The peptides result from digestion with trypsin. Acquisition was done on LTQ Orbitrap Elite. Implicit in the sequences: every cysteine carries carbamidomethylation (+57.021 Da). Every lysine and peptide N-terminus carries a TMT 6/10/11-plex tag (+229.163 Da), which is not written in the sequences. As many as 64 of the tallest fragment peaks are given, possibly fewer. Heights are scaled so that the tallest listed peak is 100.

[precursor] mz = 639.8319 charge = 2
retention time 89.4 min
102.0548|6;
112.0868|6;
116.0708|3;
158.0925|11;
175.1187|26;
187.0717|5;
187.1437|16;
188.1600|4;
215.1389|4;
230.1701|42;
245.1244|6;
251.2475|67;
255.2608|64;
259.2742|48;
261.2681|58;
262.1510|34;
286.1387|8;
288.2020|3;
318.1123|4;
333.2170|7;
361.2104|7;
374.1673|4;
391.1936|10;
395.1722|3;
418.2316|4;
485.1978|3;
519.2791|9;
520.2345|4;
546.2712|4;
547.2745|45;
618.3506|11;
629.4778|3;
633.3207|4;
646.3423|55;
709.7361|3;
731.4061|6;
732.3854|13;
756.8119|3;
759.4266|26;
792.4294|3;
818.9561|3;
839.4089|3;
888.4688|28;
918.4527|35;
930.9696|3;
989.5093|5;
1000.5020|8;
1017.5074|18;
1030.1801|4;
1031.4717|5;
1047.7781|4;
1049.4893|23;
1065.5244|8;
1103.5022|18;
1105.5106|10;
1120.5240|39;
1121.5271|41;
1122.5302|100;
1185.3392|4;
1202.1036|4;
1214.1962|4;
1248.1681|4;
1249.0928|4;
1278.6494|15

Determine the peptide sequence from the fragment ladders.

Precursor record: m/z 639.8319 | charge 2+ | neutral mass 1277.649 Da.

y series | from C-terminus | start H2O + H+ (19.018):
y1 175.1187: +156.1009 = R
y2 262.1510: +87.0323 = S
y3 391.1936: +129.0426 = E
y4 520.2345: +129.0409 = E
y5 633.3207: +113.0862 = L/I
y6 732.3854: +99.0647 = V
y ion 918.4527: +186.0673 = a gap consistent with W, or A + D, or E + G
Interval from the last y ion to the full peptide (MH+): 360.20 = M with the terminal +229.16

Starting from a proton (1.007), the b series reads from the N-terminus:
b1 361.2104: +360.2031 = M with the terminal +229.16
b2 418.2316: +57.0212 = G
b3 547.2745: +129.0429 = E
b4 646.3423: +99.0678 = V
b5 759.4266: +113.0843 = L/I
b6 888.4688: +129.0422 = E
b7 1017.5074: +129.0386 = E
Going from the last b ion to the whole peptide (MH+ minus water): 243.14 = a gap consistent with R + S

Spectrum assigned to MGEVIEESR (calc. 1277.649 Da). The steps do not tell L from I, so the letters chosen there are not shown by the ladders.

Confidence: 0.99
Ion assignments:
  102.0548 imm(E)
  112.0868 imm(R-NH3)
  158.0925 y1-NH3
  175.1187 y1
  230.1701 tag ion
  245.1244 y2-NH3
  262.1510 y2
  286.1387 GEV internal
  333.2170 a1
  361.2104 b1
  374.1673 y3-NH3
  391.1936 y3
  418.2316 b2
  519.2791 a3
  520.2345 y4
  547.2745 b3
  618.3506 a4
  633.3207 y5
  646.3423 b4
  732.3854 y6
  759.4266 b5
  888.4688 b6
  918.4527 y8
  1017.5074 b7
  1278.6494 prec